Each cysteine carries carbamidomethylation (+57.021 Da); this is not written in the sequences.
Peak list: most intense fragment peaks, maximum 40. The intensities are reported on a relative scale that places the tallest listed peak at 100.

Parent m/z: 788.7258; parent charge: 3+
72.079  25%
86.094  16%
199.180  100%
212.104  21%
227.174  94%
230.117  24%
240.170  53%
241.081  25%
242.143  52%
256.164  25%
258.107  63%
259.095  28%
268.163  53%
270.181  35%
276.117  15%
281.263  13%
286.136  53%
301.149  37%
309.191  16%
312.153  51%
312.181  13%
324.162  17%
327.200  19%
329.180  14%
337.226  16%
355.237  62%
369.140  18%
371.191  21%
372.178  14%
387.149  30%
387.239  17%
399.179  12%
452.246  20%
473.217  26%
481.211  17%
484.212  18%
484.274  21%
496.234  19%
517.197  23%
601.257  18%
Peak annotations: none made
Peptide candidates: unknown

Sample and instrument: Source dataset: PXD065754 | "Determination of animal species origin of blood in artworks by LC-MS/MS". The sample: extract: tryptic peptide digest. Enzyme: trypsin. The mass spectrometer used for acquisition was timsTOF HT.